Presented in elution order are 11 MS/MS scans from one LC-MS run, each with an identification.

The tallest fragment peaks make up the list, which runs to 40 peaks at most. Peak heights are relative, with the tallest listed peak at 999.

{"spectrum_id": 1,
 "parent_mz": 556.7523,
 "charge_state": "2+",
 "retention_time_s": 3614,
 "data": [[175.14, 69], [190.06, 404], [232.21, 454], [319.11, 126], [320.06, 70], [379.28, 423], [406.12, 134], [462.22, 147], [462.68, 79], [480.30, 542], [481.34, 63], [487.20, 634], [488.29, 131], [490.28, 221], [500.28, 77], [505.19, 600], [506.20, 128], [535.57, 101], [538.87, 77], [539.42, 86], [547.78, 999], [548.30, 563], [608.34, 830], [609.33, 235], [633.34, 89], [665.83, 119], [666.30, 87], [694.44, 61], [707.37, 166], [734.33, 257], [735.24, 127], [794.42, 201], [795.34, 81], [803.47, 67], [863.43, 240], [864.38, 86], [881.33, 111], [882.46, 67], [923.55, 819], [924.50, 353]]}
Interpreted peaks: 175.14 is y1 +R, 232.21 is y2 +G, 379.28 is y3 +F, 480.30 is y4 +T, 608.34 is y5 +Q, 707.37 is y6 +V, 794.42 is y7 +S, 923.55 is y8 +E, 190.06 is b1 +(ac)-M(ox), 319.11 is b2 +E, 406.12 is b3 +S, 505.19 is b4 +V, 633.34 is b5 +Q, 734.33 is b6 +T, 881.33 is b7 +F, 487.20 is b4-H2O, 863.43 is b7-H2O, 462.22 is y4-H2O or y8^2+, 547.78 is parent-H2O^2+, 481.34 is y4 isotope, 488.29 is b4-H2O isotope, 506.20 is b4 isotope, 609.33 is y5 isotope, 735.24 is b6 isotope, 795.34 is y7 isotope, 882.46 is b7 isotope, 924.50 is y8 isotope
Candidate: (ac)-M(ox)ESVQTFGR - near certain
PTMs: acetylation on the N-terminus and oxidation on M1; Share of listed intensity explained: 83%; Protein match: 40S ribosomal protein S16 (AB1Y20_002025, A0AB34J7Y0); Residues: 1-9

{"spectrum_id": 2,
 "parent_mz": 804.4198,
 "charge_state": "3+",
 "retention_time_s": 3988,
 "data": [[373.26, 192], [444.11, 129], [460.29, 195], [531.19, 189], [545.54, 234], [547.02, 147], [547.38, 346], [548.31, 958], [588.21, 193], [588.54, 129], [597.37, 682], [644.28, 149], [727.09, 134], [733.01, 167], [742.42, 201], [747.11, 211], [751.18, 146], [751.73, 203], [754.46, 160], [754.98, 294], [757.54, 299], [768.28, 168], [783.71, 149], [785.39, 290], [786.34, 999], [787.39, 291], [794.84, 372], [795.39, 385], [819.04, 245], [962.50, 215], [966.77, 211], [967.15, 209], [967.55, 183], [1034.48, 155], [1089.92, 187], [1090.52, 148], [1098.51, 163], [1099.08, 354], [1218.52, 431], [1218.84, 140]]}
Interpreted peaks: 545.54 is y5, 644.28 is y6 +V, 757.54 is y7 +I, 597.37 is y12^2+, 962.50 is y19^2+, 1034.48 is y21^2+ +GS, 1099.08 is y22^2+ +E, 1218.52 is b12, 588.54 is y12-H2O^2+, 373.26 is a4, 460.29 is a5, 754.98 is y15^2+ or b15-H2O^2+, 819.04 is y16^2+ or b17-H2O^2+
Candidate: LTEGSSEAKPM(ox)APPNGAIVVGTIR - very likely
PTMs: oxidation on M11; Share of listed intensity explained: 34%; Protein match: Uncharacterized protein (AB1Y20_009044, A0AB34JZM0); Residues: 134-157

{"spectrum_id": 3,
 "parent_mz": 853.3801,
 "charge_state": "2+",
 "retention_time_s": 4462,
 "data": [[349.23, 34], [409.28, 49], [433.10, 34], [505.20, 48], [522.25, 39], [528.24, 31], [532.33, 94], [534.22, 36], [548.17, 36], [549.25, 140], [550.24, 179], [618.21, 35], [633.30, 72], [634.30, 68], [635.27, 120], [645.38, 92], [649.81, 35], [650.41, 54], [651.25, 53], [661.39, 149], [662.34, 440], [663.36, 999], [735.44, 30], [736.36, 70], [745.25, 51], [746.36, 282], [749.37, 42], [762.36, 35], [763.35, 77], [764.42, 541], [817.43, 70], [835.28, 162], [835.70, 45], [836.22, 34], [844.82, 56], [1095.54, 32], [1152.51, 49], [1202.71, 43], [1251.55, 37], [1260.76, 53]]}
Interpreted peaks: 409.28 is y3 +SFR, 522.25 is y4 +I, 735.44 is y6 +NV, 528.24 is b5, 505.20 is y4-NH3
Candidate: APDEDANEENVISFR - very likely
PTMs: none; Share of listed intensity explained: 4%; Protein match: DNA-directed RNA polymerases I and III subunit RPAC1 (AB1Y20_001886, A0AB34JA30); Residues: 137-151

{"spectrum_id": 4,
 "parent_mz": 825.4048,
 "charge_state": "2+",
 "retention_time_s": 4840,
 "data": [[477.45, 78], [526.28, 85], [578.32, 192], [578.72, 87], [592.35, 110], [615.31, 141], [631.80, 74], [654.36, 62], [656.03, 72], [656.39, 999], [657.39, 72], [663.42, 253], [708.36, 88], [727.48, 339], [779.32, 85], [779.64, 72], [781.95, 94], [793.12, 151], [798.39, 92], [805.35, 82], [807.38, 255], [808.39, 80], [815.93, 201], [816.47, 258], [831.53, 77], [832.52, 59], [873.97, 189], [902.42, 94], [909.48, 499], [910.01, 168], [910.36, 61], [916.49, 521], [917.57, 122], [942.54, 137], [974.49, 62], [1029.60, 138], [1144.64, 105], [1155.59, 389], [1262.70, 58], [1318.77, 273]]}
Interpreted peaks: 942.54 is y10, 1029.60 is y11 +S, 1144.64 is y12 +D, 708.36 is b7, 805.35 is b8 +P, 974.49 is b10-NH3, 816.47 is parent-H2O^2+
Candidate: LASSFDSPADGSGGLLR - very likely
PTMs: none; Share of listed intensity explained: 12%; Protein match: Uncharacterized protein (AB1Y20_017569, A0AB34JKW1); Residues: 391-407

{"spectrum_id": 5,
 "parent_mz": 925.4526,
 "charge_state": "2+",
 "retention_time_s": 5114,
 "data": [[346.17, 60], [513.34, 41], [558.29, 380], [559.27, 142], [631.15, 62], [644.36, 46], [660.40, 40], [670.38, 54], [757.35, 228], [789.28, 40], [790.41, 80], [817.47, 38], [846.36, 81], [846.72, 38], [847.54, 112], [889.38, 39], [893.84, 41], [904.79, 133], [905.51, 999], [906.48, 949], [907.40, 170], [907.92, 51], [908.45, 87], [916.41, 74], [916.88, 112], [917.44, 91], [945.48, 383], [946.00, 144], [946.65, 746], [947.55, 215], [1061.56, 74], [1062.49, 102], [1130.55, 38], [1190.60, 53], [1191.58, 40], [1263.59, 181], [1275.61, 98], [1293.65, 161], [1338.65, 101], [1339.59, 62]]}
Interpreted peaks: 346.17 is y3 +NGR, 558.29 is y5 +PD, 905.51 is y8 +PSY, 1061.56 is y10 +GV, 1190.60 is y11 +E, 513.34 is b5, 660.40 is b6 +F, 789.28 is b7 +E, 846.36 is b8 +G, 945.48 is b9 +V, 790.41 is y7-H2O, 1275.61 is b12-NH3, 916.41 is parent-H2O^2+, 559.27 is y5 isotope, 1191.58 is y11 isotope
Candidate: ATQVIFEGVPSYPDNGR - very likely
PTMs: none; Share of listed intensity explained: 39%; Protein match: Acetyl-coenzyme A synthetase (AB1Y20_000779, A0AB34K5T0); Residues: 381-397

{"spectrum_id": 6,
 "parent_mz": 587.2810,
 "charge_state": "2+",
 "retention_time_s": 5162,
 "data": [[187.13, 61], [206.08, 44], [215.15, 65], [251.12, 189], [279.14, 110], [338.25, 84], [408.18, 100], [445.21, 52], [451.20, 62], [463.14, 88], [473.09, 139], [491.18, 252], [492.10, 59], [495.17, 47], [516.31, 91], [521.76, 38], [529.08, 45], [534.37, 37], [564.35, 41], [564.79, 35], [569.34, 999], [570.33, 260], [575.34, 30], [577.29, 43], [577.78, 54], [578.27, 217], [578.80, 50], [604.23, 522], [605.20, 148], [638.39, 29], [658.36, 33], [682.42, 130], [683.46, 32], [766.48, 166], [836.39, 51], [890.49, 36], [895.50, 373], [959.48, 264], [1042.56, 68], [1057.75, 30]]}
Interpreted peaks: 338.25 is y2 +YR, 451.20 is y3 +L, 564.35 is y4 +L, 766.48 is y6 +SD, 895.50 is y7 +E, 1042.56 is y8 +F, 521.76 is y8^2+, 279.14 is b2 +MF, 408.18 is b3 +E, 495.17 is b4 +S, 836.39 is b7 +DLL, 251.12 is a2, 578.27 is parent-H2O^2+
Candidate: MFESDLLYR - near certain
PTMs: none; Share of listed intensity explained: 30%; Protein match: glutathione dehydrogenase (ascorbate) (AB1Y20_014569, A0AB34IDT4); Residues: 200-208

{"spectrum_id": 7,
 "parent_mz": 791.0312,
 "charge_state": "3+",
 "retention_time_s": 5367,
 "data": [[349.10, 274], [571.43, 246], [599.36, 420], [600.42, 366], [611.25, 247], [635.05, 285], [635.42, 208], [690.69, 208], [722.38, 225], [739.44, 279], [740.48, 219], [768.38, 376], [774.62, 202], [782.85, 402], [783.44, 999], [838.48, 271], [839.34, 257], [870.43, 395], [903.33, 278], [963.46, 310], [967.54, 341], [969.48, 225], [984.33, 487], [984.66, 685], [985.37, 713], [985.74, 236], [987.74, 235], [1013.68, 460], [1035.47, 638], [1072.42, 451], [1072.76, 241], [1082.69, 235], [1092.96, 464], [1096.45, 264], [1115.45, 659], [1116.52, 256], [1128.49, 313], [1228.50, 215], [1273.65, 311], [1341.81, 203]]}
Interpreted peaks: 349.10 is y3 +DSK, 611.25 is y5 +YV, 739.44 is y6 +Q, 838.48 is y7 +V, 967.54 is y8 +E, 1072.42 is y19^2+, 635.42 is b6, 722.38 is b7 +S
Candidate: EVSATFSPNDNELEVQYVDSK - very likely
PTMs: none; Share of listed intensity explained: 16%; Protein match: Uncharacterized protein (AB1Y20_008974, A0AB34K2I1); Residues: 191-211

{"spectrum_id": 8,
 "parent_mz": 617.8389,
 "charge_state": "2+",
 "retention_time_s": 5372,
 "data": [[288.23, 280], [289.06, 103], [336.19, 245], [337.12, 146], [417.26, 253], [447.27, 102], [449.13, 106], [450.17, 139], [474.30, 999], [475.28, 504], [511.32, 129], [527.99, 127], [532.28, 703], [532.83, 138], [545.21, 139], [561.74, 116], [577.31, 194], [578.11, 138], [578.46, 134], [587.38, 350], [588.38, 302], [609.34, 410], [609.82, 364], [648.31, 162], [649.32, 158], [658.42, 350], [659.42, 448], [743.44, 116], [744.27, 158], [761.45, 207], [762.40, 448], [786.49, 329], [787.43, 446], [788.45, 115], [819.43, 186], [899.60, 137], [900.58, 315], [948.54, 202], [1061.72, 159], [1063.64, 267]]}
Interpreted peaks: 288.23 is y2 +LR, 417.26 is y3 +E, 474.30 is y4 +G, 587.38 is y5 +L, 658.42 is y6 +A, 786.49 is y7 +Q, 899.60 is y8 +L, 532.28 is y9^2+ +Y, 336.19 is b3 +TAY, 449.13 is b4 +L, 577.31 is b5 +Q, 648.31 is b6 +A, 761.45 is b7 +L, 743.44 is b7-H2O, 609.82 is parent-NH3^2+
Candidate: TAYLQALGELR - near certain
PTMs: none; Share of listed intensity explained: 46%; Protein match: Polycystin cation channel PKD1/PKD2 domain-containing protein (AB1Y20_016555, A0AB34IBN8); Residues: 452-462

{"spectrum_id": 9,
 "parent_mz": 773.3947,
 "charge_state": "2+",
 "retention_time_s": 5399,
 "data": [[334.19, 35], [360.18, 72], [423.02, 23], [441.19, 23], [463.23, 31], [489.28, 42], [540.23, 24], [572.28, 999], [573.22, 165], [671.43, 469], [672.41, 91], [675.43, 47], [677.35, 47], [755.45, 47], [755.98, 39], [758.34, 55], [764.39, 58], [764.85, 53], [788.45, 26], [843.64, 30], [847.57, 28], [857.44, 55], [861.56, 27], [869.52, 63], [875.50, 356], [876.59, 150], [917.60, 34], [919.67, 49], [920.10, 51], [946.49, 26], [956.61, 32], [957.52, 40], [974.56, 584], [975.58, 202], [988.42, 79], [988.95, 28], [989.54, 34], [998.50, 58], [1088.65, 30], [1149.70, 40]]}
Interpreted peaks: 360.18 is y3 +ANR, 572.28 is y5 +PD, 671.43 is y6 +V, 869.52 is y8 +VV, 998.50 is y9 +E, 677.35 is b6, 875.50 is b8 +VV, 974.56 is b9 +V, 758.34 is b7-H2O, 857.44 is b8-H2O, 956.61 is b9-H2O, 847.57 is a8, 764.39 is parent-H2O^2+, 573.22 is y5 isotope, 672.41 is y6 isotope, 876.59 is b8 isotope, 975.58 is b9 isotope
Candidate: GITFEEVVVPDANR - very likely
PTMs: none; Share of listed intensity explained: 80%; Protein match: Medium-chain specific acyl-CoA dehydrogenase, mitochondrial (AB1Y20_004922, A0AB34J0A0); Residues: 251-264

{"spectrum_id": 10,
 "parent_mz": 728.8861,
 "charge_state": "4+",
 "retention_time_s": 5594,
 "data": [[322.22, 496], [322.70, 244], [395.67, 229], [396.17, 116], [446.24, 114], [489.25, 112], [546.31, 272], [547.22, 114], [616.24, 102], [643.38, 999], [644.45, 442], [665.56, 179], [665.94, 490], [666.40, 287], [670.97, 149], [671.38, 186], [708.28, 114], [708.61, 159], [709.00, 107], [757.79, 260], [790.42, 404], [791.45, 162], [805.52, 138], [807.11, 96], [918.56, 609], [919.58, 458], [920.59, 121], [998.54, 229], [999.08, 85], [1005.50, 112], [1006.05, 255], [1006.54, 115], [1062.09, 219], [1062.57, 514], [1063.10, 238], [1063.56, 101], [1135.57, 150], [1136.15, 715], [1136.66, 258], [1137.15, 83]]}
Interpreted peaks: 489.25 is y5, 546.31 is y6 +G, 643.38 is y7 +P, 322.22 is y7^2+, 790.42 is y8 +F, 665.94 is y20^3+, 805.52 is b8, 918.56 is b9 +I, 1005.50 is b20^2+, 670.97 is b20^3+, 1062.09 is b21^2+ +I, 708.61 is b21^3+, 1135.57 is b22^2+ +F, 757.79 is b22^3+, 547.22 is y6 isotope, 644.45 is y7 isotope, 791.45 is y8 isotope, 919.58 is b9 isotope
Candidate: AIALLDHAIPGTQEAGSHQVIFPGGTVGR - very likely
PTMs: none; Share of listed intensity explained: 56%; Protein match: Rab GDP dissociation inhibitor (AB1Y20_017789, A0AB34JPE9); Residues: 329-357

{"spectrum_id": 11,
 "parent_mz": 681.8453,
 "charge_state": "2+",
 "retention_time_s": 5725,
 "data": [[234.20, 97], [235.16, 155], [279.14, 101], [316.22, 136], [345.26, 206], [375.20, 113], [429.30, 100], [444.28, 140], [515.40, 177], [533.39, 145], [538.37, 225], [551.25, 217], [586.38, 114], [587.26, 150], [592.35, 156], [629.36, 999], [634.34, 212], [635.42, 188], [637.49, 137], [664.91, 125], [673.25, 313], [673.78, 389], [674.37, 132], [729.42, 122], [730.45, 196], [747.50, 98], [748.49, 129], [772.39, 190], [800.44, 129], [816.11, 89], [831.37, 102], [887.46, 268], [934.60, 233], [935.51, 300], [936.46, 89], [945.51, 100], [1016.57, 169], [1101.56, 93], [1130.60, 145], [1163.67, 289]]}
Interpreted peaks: 234.20 is y2 +SK, 533.39 is y5 +SLV, 634.34 is y6 +T, 747.50 is y7 +I, 729.42 is b6, 316.22 is y3-NH3, 429.30 is y4-NH3, 515.40 is y5-H2O, 730.45 is y7-NH3, 673.25 is parent-H2O^2+, 673.78 is parent-NH3^2+
Candidate: GNEEWITSLVSK - very likely
PTMs: none; Share of listed intensity explained: 27%; Protein match: Carboxypeptidase (AB1Y20_016905, A0AB34IB64); Residues: 399-410

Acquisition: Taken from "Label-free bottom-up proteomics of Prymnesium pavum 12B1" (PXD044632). Sample species: Prymnesium parvum. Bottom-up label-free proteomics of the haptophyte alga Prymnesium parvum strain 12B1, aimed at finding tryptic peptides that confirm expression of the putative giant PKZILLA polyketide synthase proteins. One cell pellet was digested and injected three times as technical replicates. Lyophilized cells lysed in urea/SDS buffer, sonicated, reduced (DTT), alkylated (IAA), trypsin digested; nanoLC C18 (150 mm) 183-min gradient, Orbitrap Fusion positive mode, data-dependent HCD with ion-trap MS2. Sample conditions: strain: 12B1; material: lyophilized cell pellet; extract: tryptic peptides (urea/SDS lysate). Protease for the digest: trypsin. Fragmentation by CID; spectra measured on Orbitrap Fusion. Low-resolution MS/MS; allow 0.5 m/z on fragment masses.